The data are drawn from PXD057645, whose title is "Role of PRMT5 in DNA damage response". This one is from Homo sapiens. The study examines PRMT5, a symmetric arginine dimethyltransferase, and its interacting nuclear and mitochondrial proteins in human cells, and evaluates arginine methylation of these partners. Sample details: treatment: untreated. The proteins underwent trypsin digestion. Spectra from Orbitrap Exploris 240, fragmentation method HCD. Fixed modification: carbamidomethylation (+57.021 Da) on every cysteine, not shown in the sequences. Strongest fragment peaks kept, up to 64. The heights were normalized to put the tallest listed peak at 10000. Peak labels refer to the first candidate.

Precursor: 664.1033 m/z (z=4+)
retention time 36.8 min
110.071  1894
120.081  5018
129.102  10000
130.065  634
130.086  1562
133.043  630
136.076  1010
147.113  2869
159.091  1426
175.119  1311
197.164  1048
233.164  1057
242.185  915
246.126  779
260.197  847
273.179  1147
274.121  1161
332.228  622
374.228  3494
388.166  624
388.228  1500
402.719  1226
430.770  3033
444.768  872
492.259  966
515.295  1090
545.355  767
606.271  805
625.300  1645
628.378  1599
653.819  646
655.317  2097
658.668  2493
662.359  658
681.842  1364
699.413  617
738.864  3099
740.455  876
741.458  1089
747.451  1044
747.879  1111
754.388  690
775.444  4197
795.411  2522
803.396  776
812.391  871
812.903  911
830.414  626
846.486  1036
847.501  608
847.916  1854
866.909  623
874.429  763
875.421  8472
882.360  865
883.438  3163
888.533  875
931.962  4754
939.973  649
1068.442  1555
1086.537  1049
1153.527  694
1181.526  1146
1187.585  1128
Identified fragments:
110.071: Imm-H
120.081: Imm-F
129.102: y1-H2O
130.086: y1-NH3
133.043: Imm-C(cam)
136.076: Imm-Y
147.113: y1
332.228: y3
388.228: b6++
444.768: b7++
492.259: y4
515.295: b4
628.378: b5
653.819: y11-H2O++
655.317: y5
738.864: y13-H2O++
747.451: a6
747.879: y13++
754.388: y6
775.444: b6
803.396: y14-H2O++
812.391: y14++
847.916: y15++
874.429: y16-H2O++
883.438: y16++
888.533: b7
939.973: y17++
1086.537: y9
1187.585: y10
Putative peptide: KRTELFIAAEGIHTGQFVYCGKK (99%)
Mods: only the fixed ones | Elemental formula: C120H189N33O33S | Precursor error: -0.2 ppm